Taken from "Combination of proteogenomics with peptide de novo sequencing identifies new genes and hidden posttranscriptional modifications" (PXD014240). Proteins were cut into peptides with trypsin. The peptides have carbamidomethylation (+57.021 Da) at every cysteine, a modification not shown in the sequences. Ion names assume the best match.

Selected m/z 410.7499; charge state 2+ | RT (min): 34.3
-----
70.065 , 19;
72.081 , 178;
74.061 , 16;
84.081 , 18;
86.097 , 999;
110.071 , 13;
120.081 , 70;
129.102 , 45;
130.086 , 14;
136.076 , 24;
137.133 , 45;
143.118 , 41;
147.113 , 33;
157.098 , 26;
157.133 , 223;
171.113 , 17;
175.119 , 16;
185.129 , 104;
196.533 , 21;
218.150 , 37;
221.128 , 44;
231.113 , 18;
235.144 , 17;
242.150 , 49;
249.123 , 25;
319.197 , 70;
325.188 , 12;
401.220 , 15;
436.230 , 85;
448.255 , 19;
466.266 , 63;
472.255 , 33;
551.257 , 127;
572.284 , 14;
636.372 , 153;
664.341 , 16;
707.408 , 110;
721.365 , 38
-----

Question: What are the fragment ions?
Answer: {"147.113": "y1 +K", "218.150": "y2 +A", "319.197": "y3 +T", "466.266": "y4 +F", "636.372": "y6 +GI", "707.408": "y7 +A", "185.129": "b2 +IA", "242.150": "b3 +G", "129.102": "y1-H2O", "130.086": "y1-NH3", "448.255": "y4-H2O", "157.133": "a2", "143.118": "GI-CO internal", "171.113": "GI internal", "221.128": "FT-CO internal", "231.113": "FT-H2O internal", "249.123": "FT internal", "74.061": "immonium T", "84.081": "immonium K-NH3", "86.097": "immonium L/I", "120.081": "immonium F"}

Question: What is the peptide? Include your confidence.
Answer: IAGIFTAK (confidence 99%)